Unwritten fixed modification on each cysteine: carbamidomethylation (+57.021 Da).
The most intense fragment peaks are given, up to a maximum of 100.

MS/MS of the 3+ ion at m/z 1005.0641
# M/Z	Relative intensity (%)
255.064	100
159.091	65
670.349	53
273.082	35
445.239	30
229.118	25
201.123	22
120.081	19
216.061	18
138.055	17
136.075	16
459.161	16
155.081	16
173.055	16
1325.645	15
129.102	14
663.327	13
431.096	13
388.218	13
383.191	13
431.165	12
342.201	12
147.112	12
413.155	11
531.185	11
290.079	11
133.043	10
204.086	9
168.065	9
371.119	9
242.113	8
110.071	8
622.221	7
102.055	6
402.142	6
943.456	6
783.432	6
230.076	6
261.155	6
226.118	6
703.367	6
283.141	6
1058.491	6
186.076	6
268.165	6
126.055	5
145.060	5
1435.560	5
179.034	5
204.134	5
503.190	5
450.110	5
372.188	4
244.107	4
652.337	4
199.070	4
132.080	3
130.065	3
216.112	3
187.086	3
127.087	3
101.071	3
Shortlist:
1. [Carbamyl]-GDGWYCECSPGSCEPGLDCLPQGPSGK, probability 85%
Modified residues: carbamylation on the N-terminus | Monoisotopic mass: 3012.1783 Da | Precursor mass error: -2.6 ppm | Bonds covered: 13 of 26 | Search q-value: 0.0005 | From protein: Uromodulin (Umod, A6I8L1) | Species: Rattus norvegicus
Explained peaks: immonium Q = 101.07 | immonium E = 102.06 | internal PG-CO = 127.09 | y1-H2O = 129.10 | immonium C(cam) = 133.04 | immonium Y = 136.08 | internal GS = 145.06 | y1 = 147.11 | internal PG = 155.08 | immonium W = 159.09 | internal DG = 173.06 | internal LD-CO = 201.12 | y2 = 204.13 | b2 = 216.06 | internal GW-CO = 216.11 | internal PQ = 226.12 | internal LD = 229.12 | internal SPG = 242.11 | internal GW = 244.11 | internal PGL = 268.17 | b3 = 273.08 | internal PQG = 283.14 | internal CE = 290.08 | internal PGLD = 383.19 | y4 = 388.22 | internal CSPG = 402.14 | a4 = 431.17 | y5 = 445.24 | internal CEC = 450.11 | b4 = 459.16 | internal PGSCE = 531.19 | b5 = 622.22 | y7-H2O = 652.34 | y13++ = 663.33 | y7 = 670.35 | y8 = 783.43 | y9 = 943.46 | y10 = 1058.49 | y13 = 1325.65

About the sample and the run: The sample was sourced from Rattus norvegicus. Digested with trypsin.